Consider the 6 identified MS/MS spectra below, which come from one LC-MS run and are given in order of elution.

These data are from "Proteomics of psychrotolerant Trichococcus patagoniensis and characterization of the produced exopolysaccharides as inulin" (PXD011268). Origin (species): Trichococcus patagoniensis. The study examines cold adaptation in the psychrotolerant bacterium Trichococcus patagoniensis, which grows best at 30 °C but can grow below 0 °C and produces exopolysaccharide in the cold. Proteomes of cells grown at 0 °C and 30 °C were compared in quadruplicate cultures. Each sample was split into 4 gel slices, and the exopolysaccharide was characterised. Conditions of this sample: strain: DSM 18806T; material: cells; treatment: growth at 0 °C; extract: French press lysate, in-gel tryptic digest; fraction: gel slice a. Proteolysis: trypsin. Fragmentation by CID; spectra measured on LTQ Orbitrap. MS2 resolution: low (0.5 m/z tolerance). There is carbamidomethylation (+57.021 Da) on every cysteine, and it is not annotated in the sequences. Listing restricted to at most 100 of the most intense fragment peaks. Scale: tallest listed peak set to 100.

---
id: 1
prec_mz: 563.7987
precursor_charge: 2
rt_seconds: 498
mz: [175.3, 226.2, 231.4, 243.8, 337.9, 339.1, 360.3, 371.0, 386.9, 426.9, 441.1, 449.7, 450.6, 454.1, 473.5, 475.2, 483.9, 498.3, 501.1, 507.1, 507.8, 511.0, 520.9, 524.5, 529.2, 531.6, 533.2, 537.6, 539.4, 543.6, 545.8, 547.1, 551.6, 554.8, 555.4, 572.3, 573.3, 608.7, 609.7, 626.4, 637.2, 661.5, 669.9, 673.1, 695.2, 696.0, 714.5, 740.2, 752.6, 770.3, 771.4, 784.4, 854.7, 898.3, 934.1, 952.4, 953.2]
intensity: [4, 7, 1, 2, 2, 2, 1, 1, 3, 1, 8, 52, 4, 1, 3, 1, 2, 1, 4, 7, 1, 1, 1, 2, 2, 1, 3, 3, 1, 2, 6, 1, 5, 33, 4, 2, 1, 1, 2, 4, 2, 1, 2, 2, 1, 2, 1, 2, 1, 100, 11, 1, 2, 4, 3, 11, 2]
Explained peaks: 175.3 -> y1+, 339.1 -> b3-H2O+, 449.7 -> y8++, 501.1 -> y4+, 507.1 -> y9++, 554.8 -> precursor-H2O++, 626.4 -> b6+, 740.2 -> b7+, 770.3 -> y7+, 771.4 -> y7+ 13C, 898.3 -> y8+, 952.4 -> b9+, 953.2 -> b9+ 13C
Sequence: IDKPTANPDR, 0.99

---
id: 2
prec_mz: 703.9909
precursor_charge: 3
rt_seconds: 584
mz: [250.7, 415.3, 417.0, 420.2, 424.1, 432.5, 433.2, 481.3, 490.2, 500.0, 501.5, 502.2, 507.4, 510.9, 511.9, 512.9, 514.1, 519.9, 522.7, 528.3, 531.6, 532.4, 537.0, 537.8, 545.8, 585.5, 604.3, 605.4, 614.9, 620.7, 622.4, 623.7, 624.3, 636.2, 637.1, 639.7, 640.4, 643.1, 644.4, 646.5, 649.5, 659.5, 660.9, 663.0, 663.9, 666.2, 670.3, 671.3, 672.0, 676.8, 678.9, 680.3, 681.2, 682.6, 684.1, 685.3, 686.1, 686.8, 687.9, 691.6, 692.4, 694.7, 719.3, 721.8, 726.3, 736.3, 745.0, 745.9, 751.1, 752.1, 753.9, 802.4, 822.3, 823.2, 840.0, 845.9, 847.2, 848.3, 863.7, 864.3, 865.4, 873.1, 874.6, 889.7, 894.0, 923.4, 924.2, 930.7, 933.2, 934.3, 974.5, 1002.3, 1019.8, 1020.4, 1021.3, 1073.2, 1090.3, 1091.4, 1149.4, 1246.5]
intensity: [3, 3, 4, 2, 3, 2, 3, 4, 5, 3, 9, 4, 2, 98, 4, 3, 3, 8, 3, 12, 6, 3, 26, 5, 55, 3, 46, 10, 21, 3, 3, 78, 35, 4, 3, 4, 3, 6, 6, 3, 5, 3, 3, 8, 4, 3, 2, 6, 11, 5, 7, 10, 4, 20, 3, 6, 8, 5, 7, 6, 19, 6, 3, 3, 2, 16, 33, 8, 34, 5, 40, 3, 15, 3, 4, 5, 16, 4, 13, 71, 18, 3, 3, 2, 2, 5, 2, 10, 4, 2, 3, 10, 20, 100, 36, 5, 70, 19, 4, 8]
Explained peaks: 420.2 -> y4+, 490.2 -> y5-NH3+, 510.9 -> y10++, 537.0 -> b9-H2O++ or b9-NH3++, 545.8 -> b9++, 604.3 -> y6+, 605.4 -> y6+ 13C, 623.7 -> y12++, 680.3 -> b12++, 687.9 -> y13++, 736.3 -> b6+, 745.0 -> y14++, 751.1 -> y7+, 752.1 -> y7+ 13C, 753.9 -> b13++, 802.4 -> b14++, 822.3 -> y8+, 823.2 -> y8+ 13C, 845.9 -> b15++, 847.2 -> b7-NH3+, 848.3 -> b7-NH3+ 13C, 864.3 -> b7+, 865.4 -> b7+ 13C, 923.4 -> y9+, 924.2 -> y9+ 13C, 930.7 -> y17++, 1020.4 -> y10+, 1021.3 -> y10+ 13C, 1090.3 -> b9+, 1091.4 -> b9+ 13C, 1149.4 -> y11+, 1246.5 -> y12+
Sequence: YSNKENQPEPTAM[Oxidation]PSSGTR, 0.99

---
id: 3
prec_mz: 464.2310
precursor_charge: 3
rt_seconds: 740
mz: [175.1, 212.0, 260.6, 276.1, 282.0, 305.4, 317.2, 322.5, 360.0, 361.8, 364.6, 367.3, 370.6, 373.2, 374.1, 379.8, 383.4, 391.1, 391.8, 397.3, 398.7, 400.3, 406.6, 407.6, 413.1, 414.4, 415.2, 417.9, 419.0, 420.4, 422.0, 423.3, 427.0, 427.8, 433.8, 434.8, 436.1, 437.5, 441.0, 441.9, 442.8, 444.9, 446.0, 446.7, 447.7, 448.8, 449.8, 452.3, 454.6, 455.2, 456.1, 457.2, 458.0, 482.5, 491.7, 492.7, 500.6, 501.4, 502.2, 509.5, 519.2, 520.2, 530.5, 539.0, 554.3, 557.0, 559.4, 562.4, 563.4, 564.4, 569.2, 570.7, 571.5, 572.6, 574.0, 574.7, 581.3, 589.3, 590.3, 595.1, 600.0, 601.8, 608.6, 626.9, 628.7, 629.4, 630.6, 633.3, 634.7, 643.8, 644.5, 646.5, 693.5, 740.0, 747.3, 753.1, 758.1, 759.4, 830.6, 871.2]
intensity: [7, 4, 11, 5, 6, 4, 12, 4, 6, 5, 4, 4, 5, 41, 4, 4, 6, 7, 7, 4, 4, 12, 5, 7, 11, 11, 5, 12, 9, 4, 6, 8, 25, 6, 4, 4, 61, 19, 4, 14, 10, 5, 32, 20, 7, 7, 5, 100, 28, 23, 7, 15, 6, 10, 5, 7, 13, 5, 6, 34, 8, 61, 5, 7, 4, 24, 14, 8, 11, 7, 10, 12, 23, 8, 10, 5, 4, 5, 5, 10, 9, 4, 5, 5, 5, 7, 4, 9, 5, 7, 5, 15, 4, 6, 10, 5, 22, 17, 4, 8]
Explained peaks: 175.1 -> y1+, 260.6 -> y4++, 276.1 -> y2+, 317.2 -> y5++, 373.2 -> y3+, 417.9 -> y7++, 436.1 -> b9++, 446.0 -> y8++, 509.5 -> b10++, 520.2 -> y4+, 557.0 -> b6+, 600.0 -> b12-H2O++, 633.3 -> y5+, 747.3 -> y6+
Sequence: QSVGQGSNIM[Oxidation]PTR, 0.99

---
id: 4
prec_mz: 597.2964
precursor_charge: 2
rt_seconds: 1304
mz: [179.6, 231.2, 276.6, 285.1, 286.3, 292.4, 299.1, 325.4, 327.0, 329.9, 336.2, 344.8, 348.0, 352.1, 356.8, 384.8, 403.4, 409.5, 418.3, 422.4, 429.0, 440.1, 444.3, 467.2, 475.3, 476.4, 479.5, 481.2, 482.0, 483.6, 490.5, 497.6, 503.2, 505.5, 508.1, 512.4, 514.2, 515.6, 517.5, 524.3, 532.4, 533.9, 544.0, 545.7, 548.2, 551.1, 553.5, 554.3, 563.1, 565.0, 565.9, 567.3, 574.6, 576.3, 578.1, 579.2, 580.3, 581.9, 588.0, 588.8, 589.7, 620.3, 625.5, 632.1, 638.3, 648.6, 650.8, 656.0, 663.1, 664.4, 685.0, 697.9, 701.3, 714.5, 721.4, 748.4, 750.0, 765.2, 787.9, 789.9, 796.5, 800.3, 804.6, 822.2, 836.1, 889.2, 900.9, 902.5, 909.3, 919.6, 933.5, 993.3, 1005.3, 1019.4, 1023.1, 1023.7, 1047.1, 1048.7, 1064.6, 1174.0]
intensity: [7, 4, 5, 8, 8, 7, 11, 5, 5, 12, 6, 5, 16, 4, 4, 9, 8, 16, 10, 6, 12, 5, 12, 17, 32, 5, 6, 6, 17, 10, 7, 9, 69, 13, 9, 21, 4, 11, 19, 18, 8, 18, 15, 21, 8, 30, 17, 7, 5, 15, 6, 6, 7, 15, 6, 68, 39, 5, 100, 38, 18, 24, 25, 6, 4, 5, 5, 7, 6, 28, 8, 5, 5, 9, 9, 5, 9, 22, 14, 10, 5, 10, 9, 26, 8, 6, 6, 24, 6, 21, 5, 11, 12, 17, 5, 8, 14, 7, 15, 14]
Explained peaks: 285.1 -> b3+, 429.0 -> b5+, 503.2 -> y4+, 544.0 -> b6+, 588.0 -> precursor-H2O++, 663.1 -> a7+, 765.2 -> y6+, 822.2 -> y7+, 909.3 -> y8+, 1005.3 -> y9-H2O+
Sequence: GINSGDFEVQK, 0.99

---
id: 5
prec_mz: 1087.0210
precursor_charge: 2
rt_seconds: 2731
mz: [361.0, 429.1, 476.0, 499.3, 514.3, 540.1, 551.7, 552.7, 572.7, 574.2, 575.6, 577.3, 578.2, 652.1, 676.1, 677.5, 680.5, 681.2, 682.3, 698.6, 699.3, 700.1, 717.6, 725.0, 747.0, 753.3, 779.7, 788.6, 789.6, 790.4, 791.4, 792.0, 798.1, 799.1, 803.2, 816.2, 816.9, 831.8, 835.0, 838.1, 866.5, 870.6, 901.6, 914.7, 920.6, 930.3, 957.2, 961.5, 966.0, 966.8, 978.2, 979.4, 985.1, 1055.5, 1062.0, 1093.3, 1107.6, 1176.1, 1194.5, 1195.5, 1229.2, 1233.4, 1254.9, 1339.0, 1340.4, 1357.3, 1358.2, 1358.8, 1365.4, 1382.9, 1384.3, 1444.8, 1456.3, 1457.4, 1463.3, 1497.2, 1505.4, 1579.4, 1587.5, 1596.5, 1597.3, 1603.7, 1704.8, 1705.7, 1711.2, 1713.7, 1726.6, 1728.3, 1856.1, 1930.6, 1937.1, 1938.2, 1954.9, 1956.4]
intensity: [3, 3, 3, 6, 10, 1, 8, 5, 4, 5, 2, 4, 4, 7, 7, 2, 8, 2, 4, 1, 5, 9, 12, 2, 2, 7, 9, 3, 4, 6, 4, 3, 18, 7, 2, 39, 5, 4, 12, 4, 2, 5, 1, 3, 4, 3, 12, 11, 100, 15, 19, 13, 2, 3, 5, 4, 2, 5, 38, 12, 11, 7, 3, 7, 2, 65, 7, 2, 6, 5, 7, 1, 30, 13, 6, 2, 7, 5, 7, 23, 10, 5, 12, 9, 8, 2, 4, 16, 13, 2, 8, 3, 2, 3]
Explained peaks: 429.1 -> y4-NH3+, 577.3 -> y5+, 676.1 -> y6+, 699.3 -> b6-H2O+, 790.4 -> y7+, 816.2 -> b7+, 961.5 -> b8-H2O+, 966.0 -> y17++, 978.2 -> y9+, 1093.3 -> y10+, 1194.5 -> y11+, 1357.3 -> y12+, 1358.2 -> y12+ 13C, 1365.4 -> b12-H2O+, 1456.3 -> y13+, 1457.4 -> y13+ 13C, 1596.5 -> b14+, 1597.3 -> b14+ 13C, 1603.7 -> y14+, 1704.8 -> y15+, 1705.7 -> y15+ 13C
Sequence: ELPETFVYTDGMNVMEVAK, 0.99

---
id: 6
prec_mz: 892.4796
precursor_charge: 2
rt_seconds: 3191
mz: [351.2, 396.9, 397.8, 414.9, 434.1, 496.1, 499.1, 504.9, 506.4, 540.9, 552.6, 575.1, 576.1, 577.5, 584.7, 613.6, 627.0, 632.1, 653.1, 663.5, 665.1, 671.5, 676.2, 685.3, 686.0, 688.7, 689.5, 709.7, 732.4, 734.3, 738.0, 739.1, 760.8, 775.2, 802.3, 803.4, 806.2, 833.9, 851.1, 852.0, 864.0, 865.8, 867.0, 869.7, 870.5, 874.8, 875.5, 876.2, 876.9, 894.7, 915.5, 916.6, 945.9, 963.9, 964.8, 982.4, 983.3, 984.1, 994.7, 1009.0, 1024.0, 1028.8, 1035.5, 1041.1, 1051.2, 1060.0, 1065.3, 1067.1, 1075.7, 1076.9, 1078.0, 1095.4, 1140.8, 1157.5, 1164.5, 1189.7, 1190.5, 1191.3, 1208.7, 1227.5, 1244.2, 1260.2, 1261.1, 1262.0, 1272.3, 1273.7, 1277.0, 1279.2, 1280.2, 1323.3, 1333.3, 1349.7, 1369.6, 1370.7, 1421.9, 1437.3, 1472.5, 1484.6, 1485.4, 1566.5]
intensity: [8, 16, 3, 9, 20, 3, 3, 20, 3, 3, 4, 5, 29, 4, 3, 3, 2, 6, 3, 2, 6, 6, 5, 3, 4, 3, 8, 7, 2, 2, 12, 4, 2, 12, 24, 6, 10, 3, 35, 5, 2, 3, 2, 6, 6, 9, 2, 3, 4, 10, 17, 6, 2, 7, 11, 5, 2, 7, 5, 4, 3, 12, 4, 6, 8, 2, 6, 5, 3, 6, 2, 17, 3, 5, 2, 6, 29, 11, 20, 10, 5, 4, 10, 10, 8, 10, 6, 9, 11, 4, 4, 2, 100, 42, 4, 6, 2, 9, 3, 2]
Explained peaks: 396.9 -> b4-H2O+, 397.8 -> b4-H2O+ 13C, 414.9 -> b4+, 434.1 -> y4+, 504.9 -> y5+, 576.1 -> y6+, 738.0 -> b7-H2O+, 739.1 -> b7-H2O+ 13C, 802.3 -> y8+, 803.4 -> y8+ 13C, 851.1 -> b8-H2O+, 852.0 -> b8-H2O+ 13C, 915.5 -> y9+, 916.6 -> y9+ 13C, 982.4 -> b9+, 983.3 -> b9+ 13C, 1028.8 -> y10+, 1095.4 -> b10+, 1157.5 -> y11+, 1190.5 -> b11-H2O+, 1191.3 -> b11-H2O+ 13C, 1208.7 -> b11+, 1369.6 -> y13+, 1370.7 -> y13+ 13C, 1484.6 -> y14+
Sequence: EGLDPDELLLLAASAEK, 0.99